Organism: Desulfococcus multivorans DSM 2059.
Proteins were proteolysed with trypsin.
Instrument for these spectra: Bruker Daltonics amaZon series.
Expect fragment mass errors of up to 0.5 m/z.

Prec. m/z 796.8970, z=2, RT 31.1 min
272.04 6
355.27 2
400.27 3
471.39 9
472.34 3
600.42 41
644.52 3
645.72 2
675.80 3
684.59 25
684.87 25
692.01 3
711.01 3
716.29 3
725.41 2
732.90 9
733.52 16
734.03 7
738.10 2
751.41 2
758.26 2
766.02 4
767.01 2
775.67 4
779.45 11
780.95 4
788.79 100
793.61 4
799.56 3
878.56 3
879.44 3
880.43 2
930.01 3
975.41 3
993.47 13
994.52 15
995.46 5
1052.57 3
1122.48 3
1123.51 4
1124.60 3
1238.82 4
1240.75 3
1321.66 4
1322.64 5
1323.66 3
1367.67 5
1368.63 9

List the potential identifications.
KPESTTAYDEAKPR (confidence 99%)

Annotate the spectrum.
prec-NH3 2+ 788.79, y(5) 600.42, y(12) 2+ 684.59, b(9) 993.47, y(13) 2+ 732.90, y(4) 471.39, y(12) 1367.67, b(12) 1321.66, y(3) 400.27, b(10) 1122.48, b(6) 644.52, y(4) isotope 472.34, b(3) 355.27

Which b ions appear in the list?
b3, b6, b9, b10 and b12.

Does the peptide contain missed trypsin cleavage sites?
No missed cleavages.